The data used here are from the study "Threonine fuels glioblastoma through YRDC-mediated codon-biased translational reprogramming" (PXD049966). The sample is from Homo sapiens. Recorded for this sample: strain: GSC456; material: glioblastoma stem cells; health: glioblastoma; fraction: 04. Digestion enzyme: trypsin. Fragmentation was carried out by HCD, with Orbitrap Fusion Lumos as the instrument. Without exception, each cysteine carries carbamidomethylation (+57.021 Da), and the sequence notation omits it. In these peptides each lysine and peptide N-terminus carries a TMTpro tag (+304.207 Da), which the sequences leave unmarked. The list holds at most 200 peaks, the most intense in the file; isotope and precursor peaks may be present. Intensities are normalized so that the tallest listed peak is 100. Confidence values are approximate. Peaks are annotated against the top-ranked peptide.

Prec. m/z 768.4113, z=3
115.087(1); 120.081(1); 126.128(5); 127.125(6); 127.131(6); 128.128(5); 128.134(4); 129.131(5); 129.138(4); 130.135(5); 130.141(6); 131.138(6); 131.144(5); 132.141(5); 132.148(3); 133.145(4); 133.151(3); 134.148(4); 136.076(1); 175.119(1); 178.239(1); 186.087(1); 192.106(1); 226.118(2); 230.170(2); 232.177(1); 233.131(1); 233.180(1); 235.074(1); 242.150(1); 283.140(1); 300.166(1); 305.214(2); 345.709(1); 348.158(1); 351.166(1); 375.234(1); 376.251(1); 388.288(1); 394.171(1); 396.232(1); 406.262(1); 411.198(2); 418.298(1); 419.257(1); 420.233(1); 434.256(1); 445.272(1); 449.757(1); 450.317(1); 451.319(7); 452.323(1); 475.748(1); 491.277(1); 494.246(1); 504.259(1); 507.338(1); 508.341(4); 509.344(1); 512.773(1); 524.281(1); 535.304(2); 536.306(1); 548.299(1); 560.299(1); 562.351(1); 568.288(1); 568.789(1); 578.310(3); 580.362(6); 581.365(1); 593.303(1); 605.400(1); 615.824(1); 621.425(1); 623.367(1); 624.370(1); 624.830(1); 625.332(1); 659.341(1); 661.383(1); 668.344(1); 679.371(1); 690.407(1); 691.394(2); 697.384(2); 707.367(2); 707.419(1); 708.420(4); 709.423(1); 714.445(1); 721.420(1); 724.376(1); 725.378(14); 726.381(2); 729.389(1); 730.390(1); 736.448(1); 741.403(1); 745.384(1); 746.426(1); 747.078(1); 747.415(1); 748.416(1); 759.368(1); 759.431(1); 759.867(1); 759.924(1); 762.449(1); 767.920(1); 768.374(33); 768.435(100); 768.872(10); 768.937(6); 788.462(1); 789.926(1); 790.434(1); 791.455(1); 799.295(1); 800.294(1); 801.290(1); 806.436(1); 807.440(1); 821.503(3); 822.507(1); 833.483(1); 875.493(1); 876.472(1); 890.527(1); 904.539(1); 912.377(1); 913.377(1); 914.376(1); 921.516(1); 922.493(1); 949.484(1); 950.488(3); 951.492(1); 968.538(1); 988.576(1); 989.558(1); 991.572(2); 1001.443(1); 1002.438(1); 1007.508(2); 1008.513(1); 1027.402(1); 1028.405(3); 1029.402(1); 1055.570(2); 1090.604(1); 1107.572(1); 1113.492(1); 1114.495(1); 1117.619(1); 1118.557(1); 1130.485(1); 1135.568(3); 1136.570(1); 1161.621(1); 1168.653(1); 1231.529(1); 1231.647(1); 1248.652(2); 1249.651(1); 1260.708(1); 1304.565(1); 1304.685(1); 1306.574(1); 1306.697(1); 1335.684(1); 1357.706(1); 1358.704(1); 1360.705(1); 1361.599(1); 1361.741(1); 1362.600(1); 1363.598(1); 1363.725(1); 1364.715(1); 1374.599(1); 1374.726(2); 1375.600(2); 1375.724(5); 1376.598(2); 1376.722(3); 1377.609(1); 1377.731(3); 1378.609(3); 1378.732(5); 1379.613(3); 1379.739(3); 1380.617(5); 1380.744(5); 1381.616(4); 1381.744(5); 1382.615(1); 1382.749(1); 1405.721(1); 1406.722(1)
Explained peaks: [(120.081, "imm F"), (126.128, "reporter"), (127.125, "reporter"), (127.131, "reporter"), (128.128, "reporter"), (128.134, "reporter"), (129.131, "reporter"), (129.138, "reporter"), (130.135, "reporter"), (130.141, "reporter"), (131.138, "reporter"), (131.144, "reporter"), (132.141, "reporter"), (132.148, "reporter"), (133.145, "reporter"), (133.151, "reporter"), (134.148, "reporter"), (283.140, "PQG internal"), (305.214, "whole tag"), (345.709, "y3-18^2"), (348.158, "LSM[+15.9949] internal"), (406.262, "a1"), (411.198, "PQGQ internal"), (434.256, "b1"), (451.319, "y1"), (452.323, "y1 M+1"), (491.277, "b2"), (524.281, "PQGQL internal"), (560.299, "b3-18"), (562.351, "y2-18"), (578.310, "b3"), (580.362, "y2"), (581.365, "y2 M+1"), (690.407, "y3-18"), (691.394, "y3-17"), (697.384, "a4"), (707.367, "b4-18"), (708.420, "y3"), (709.423, "y3 M+1"), (725.378, "b4"), (726.381, "b4 M+1"), (741.403, "y10^2"), (747.078, "precursor-64^3"), (747.415, "precursor-64^3 M+1"), (789.926, "y11^2"), (790.434, "y11^2 M+1"), (821.503, "y4"), (822.507, "y4 M+1"), (904.539, "y5-64"), (922.493, "a6"), (950.488, "b6"), (951.492, "b6 M+1"), (968.538, "y5"), (991.572, "y6-64"), (1007.508, "b7"), (1008.513, "b7 M+1"), (1055.570, "y6"), (1107.572, "a8"), (1135.568, "b8"), (1136.570, "b8 M+1"), (1168.653, "y7"), (1248.652, "b9"), (1249.651, "b9 M+1"), (1335.684, "b10")]
Call: EGSFPQGQLSM[+15.9949]LQEK (99%)
Modifications: oxidation on M11; Molecular formula: C88[13C]14H165N21[15N]4O32S; Theoretical neutral mass: 2302.2124 Da; Precursor mass error: -0.2 ppm; Share of listed intensity explained: 36%; Cleavages seen: 14 of 14; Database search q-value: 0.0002; Protein: Alpha-mannosidase 2 (MAN2A1, Q16706); Position in protein: 40-54; Organism: Homo sapiens
Probable second peptide in the scan: NELSGALTGLTR (2+, m/z 768.44): y1 175.119, b2 548.299, b3 661.383, b4 748.416, y8 788.462, y9 875.493, b6 876.472, y10 988.576, b7 989.558, b8 1090.604, y11 1117.619, b10 1260.708